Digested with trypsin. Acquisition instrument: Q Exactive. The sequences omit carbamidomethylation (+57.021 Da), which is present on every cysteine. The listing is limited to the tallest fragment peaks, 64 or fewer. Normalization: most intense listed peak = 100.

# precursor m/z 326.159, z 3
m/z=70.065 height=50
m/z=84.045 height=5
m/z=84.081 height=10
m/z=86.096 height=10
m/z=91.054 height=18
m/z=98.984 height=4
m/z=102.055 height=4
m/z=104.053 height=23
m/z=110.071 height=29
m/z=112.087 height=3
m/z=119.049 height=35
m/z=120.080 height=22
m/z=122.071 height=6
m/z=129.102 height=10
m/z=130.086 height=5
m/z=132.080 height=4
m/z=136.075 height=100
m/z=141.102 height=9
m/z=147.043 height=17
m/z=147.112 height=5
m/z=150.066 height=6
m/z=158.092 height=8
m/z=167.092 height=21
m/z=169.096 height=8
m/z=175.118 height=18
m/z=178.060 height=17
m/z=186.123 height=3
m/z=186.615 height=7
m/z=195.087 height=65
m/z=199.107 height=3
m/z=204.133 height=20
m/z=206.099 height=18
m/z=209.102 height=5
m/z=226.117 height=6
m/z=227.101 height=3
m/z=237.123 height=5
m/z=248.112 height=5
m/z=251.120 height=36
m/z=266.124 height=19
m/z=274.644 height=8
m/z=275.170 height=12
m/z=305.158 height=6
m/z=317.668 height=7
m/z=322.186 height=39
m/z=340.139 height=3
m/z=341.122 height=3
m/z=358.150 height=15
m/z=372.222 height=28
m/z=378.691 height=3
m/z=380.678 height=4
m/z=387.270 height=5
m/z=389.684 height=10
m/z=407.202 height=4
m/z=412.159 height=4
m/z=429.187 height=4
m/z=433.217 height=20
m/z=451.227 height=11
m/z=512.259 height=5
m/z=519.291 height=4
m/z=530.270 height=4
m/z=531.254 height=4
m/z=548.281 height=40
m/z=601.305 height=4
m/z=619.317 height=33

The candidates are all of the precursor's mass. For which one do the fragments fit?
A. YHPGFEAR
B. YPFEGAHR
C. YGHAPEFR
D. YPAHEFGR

Candidate C: YGHAPEFR.

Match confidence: very strong, 99%
Peak identities:
175.118 → y1 +R
322.186 → y2 +F
451.227 → y3 +E
226.117 → y3^2
548.281 → y4 +P
274.644 → y4^2
619.317 → y5 +A
378.691 → y6^2 +H
407.202 → y7^2 +G
358.150 → b3 +YGH
429.187 → b4 +A
158.092 → y1-17
305.158 → y2-17
433.217 → y3-18
530.270 → y4-18
531.254 → y4-17
601.305 → y5-18
340.139 → b3-18
141.102 → internal AP-28
167.092 → internal GH-28
169.096 → internal AP
195.087 → internal GH
199.107 → internal PE-28
209.102 → internal HA
227.101 → internal PE
266.124 → internal GHA
70.065 → imm. P
84.045 → imm. E-18
102.055 → imm. E
110.071 → imm. H
112.087 → imm. R-17
120.080 → imm. F
136.075 → imm. Y